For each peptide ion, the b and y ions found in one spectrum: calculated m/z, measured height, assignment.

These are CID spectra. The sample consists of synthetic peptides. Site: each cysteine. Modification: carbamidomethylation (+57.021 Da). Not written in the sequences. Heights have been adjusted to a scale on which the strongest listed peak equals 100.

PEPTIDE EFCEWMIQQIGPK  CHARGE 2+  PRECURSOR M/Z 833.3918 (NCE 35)
244.166	5 "y2+"
277.118	2 "b2+"
301.187	51 "y3+"
392.240	1 "y7++"
414.271	18 "y4+"
437.149	3 "b3+"
542.330	34 "y5+"
550.800	3 "y9++"
566.192	10 "b4+"
615.321	2 "y10++"
670.388	100 "y6+"
695.336	28 "y11++"
752.271	21 "b5+"
768.871	6 "y12++"
783.472	83 "y7+"
883.311	31 "b6+"
914.513	80 "y8+"
996.395	45 "b7+"
1100.592	52 "y9+"
1124.454	23 "b8+"
1229.635	20 "y10+"
1252.513	14 "b9+"
1365.597	79 "b10+"
1389.665	5 "y11+"
1422.618	23 "b11+"
1519.671	2 "b12+"

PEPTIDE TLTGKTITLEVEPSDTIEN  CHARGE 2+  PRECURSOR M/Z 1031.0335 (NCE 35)
316.187	1 "b3+"
373.208	1 "b4+"
375.187	1 "y3+"
465.287	1 "b9++"
476.235	1 "y4+"
501.303	3 "b5+"
579.342	1 "b11++"
591.262	1 "y5+"
602.351	3 "b6+"
678.294	1 "y6+"
692.390	1 "b13++"
715.435	16 "b7+"
775.347	78 "y7+"
793.420	1 "b15++"
816.483	9 "b8+"
843.943	3 "b16++"
873.444	4 "y16++"
900.485	7 "b17++"
904.389	37 "y8+"
923.968	6 "y17++"
929.567	44 "b9+"
965.007	11 "b18++"
980.510	1 "y18++"
1003.458	13 "y9+"
1058.609	15 "b10+"
1132.500	31 "y10+"
1157.678	54 "b11+"
1245.584	8 "y11+"
1286.720	100 "b12+"
1346.632	12 "y12+"
1383.773	1 "b13+"
1459.716	1 "y13+"
1470.805	2 "b14+"
1560.764	1 "y14+"
1585.832	3 "b15+"
1686.880	2 "b16+"
1688.859	1 "y15+"
1745.880	1 "y16+"
1799.964	2 "b17+"
1846.928	1 "y17+"

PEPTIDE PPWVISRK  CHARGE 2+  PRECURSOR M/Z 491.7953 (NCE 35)
147.113	1 "y1+"
195.113	2 "b2+"
252.169	1 "y4++"
301.703	1 "y5++"
303.214	1 "y2+"
381.192	6 "b3+"
390.246	6 "y3+"
394.742	17 "y6++"
418.742	15 "b7++"
443.269	100 "y7++"
480.261	7 "b4+"
503.330	21 "y4+"
593.345	3 "b5+"
602.398	27 "y5+"
680.377	1 "b6+"
788.478	19 "y6+"
836.478	2 "b7+"
885.531	14 "y7+"

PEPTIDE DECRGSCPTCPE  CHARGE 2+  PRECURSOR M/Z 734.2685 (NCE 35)
245.077	34 "b2+"
245.113	34 "y2+"
353.135	1 "b6++"
405.107	12 "b3+"
405.144	12 "y3+"
433.150	1 "b7++"
481.676	1 "b8++"
506.192	1 "y4+"
532.200	1 "b9++"
532.218	1 "y9++"
561.209	4 "b4+"
603.244	68 "y5+"
612.216	23 "b10++"
612.234	23 "y10++"
618.230	4 "b5+"
660.742	16 "b11++"
676.755	8 "y11++"
705.262	11 "b6+"
763.275	9 "y6+"
850.307	1 "y7+"
865.293	53 "b7+"
907.328	3 "y8+"
962.345	1 "b8+"
1063.393	18 "b9+"
1063.430	18 "y9+"
1223.424	100 "b10+"
1223.460	100 "y10+"
1320.477	1 "b11+"
1352.503	1 "y11+"

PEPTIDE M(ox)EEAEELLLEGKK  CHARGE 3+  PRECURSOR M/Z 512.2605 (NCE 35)
147.113	1 "y1+"
231.140	1 "y4++"
275.208	1 "y2+"
277.085	10 "b2+"
287.682	10 "y5++"
332.229	14 "y3+"
344.224	15 "y6++"
400.766	17 "y7++"
406.128	14 "b3+"
461.272	32 "y4+"
465.287	29 "y8++"
477.165	6 "b4+"
529.808	20 "y9++"
565.327	100 "y10++"
574.356	63 "y5+"
606.208	4 "b5+"
629.848	93 "y11++"
687.440	27 "y6+"
694.369	57 "y12++"
694.834	57 "b12++"
735.250	18 "b6+"
800.524	5 "y7+"
848.334	24 "b7+"
929.567	2 "y8+"
961.418	10 "b8+"
1058.609	1 "y9+"
1074.502	2 "b9+"
1129.646	1 "y10+"
1203.545	1 "b10+"
1258.689	1 "y11+"
1260.566	1 "b11+"

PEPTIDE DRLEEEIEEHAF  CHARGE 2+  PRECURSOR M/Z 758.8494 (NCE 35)
237.123	1 "y2+"
272.135	1 "b2+"
373.179	1 "y6++"
374.182	5 "y3+"
385.219	1 "b3+"
386.677	1 "b6++"
443.219	1 "b7++"
502.222	1 "y8++"
503.225	4 "y4+"
507.741	1 "b8++"
514.262	4 "b4+"
572.262	1 "b9++"
632.267	12 "y5+"
640.791	100 "b10++"
643.305	6 "b5+"
676.310	60 "b11++"
701.336	24 "y11++"
745.352	3 "y6+"
772.347	8 "b6+"
874.394	3 "y7+"
885.431	13 "b7+"
1003.437	3 "y8+"
1014.474	23 "b8+"
1132.479	1 "y9+"
1143.516	47 "b9+"
1245.563	1 "y10+"
1280.575	3 "b10+"
1351.612	1 "b11+"

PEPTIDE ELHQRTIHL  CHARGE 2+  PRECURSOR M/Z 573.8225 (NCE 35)
242.150	1 "y4++"
243.134	1 "b2+"
269.161	22 "y2+"
320.200	1 "y5++"
380.193	6 "b3+"
382.245	2 "y3+"
383.204	2 "b6++"
384.230	1 "y6++"
439.746	4 "b7++"
452.759	41 "y7++"
483.293	3 "y4+"
508.251	100 "b4+"
508.275	100 "b8++"
509.301	17 "y8++"
639.394	6 "y5+"
664.353	2 "b5+"
765.400	2 "b6+"
767.452	11 "y6+"
878.484	33 "b7+"
904.511	1 "y7+"
1015.543	1 "b8+"
1017.595	1 "y8+"

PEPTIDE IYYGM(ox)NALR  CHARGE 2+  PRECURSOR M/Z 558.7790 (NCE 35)
175.119	2 "y1+"
277.155	23 "b2+"
288.203	3 "y2+"
310.663	1 "y5++"
339.174	1 "y6++"
359.240	2 "y3+"
420.705	35 "y7++"
440.218	5 "b3+"
473.283	4 "y4+"
497.239	1 "b4+"
502.237	17 "y8++"
620.318	4 "y5+"
644.275	1 "b5+"
677.340	29 "y6+"
758.318	1 "b6+"
829.355	2 "b7+"
840.403	100 "y7+"
942.439	3 "b8+"
1003.467	4 "y8+"